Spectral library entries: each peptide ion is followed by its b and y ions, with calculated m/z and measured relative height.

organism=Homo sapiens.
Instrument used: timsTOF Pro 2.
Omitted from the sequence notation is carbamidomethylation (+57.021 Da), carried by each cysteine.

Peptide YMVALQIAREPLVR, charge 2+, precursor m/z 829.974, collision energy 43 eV
819.443|1.000 = b7
484.324|0.851 = y4
295.111|0.798 = b2
1046.582|0.798 = b9
706.359|0.702 = b6
769.468|0.670 = y6
1175.624|0.575 = b10
578.301|0.532 = b5
1081.648|0.489 = y9
1484.829|0.234 = b13

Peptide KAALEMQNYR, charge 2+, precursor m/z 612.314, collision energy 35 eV
338.182|1.000 = y2
580.284|0.907 = y4
840.367|0.830 = y6
711.324|0.713 = y5
1095.525|0.667 = y9
384.261|0.589 = b4
452.225|0.527 = y3
1024.488|0.473 = y8
644.344|0.465 = b6
886.445|0.426 = b8
953.451|0.388 = y7
772.402|0.155 = b7

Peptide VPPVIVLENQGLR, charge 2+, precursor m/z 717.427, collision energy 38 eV
829.453|1.000 = y7
1041.605|0.938 = y9
928.521|0.902 = y8
1237.726|0.732 = y11
1334.779|0.652 = y12
393.250|0.634 = b4
587.326|0.598 = y5
716.369|0.581 = y6
506.334|0.464 = b5
605.402|0.464 = b6
718.486|0.455 = b7
294.181|0.322 = b3
1140.674|0.259 = y10

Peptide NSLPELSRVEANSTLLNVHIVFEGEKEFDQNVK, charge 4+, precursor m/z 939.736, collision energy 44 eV
654.346|1.000 = b6
699.355|1.000 = b13²⁺
598.817|0.902 = b11²⁺
488.283|0.878 = y4
959.489|0.829 = y16²⁺
750.378|0.708 = y6
909.955|0.699 = y15²⁺
597.293|0.683 = y10²⁺
879.421|0.683 = y7
862.963|0.675 = b16²⁺
1016.510|0.650 = y17²⁺
603.310|0.634 = y5
806.420|0.618 = b15²⁺
655.839|0.528 = b12²⁺
1282.179|0.480 = b23²⁺
841.425|0.463 = y14²⁺
1073.052|0.455 = y18²⁺
1193.580|0.455 = y10
1469.691|0.447 = y12
315.166|0.415 = b3
969.518|0.415 = b18²⁺
1568.759|0.406 = y13
1498.750|0.342 = b14
1136.558|0.203 = y9
1129.594|0.163 = y19²⁺
1196.627|0.163 = b11

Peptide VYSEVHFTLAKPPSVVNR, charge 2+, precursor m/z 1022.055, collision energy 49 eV
768.436|1.000 = y7
967.568|0.747 = y9
963.457|0.724 = b8
896.531|0.575 = y8
715.341|0.460 = b6
1465.827|0.230 = y13
1655.879|0.103 = b15

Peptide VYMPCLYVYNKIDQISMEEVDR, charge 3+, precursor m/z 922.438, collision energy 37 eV
865.372|1.000 = y7
1334.626|0.564 = y11
1252.087|0.530 = y20²⁺
491.232|0.513 = b4
647.299|0.513 = y5
1186.567|0.470 = y19²⁺
870.417|0.376 = y14²⁺

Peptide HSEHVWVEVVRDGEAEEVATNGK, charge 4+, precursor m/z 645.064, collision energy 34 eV
590.268|1.000 = b5
865.916|0.902 = b15²⁺
718.373|0.869 = y7
901.450|0.863 = y17²⁺
589.330|0.811 = y6
688.326|0.778 = y13²⁺
424.211|0.712 = y8²⁺
490.262|0.706 = y5
491.200|0.693 = b4
830.397|0.667 = b14²⁺
438.212|0.654 = b7²⁺
930.437|0.621 = b16²⁺
776.347|0.614 = b6
994.958|0.614 = b17²⁺
787.394|0.595 = y15²⁺
1044.493|0.575 = b18²⁺
225.098|0.562 = b2
737.860|0.562 = y14²⁺
851.916|0.542 = y16²⁺
354.141|0.523 = b3
388.677|0.523 = b6²⁺
994.490|0.503 = y18²⁺
1044.024|0.484 = y19²⁺
918.453|0.458 = y9
419.225|0.431 = y4
318.177|0.425 = y3
552.267|0.418 = b9²⁺
847.416|0.399 = y8
1080.011|0.399 = b19²⁺
737.365|0.359 = b12²⁺
502.733|0.333 = b8²⁺
1219.544|0.314 = y12
1004.458|0.281 = b8
204.134|0.209 = y2
875.416|0.150 = b7
1474.713|0.072 = y14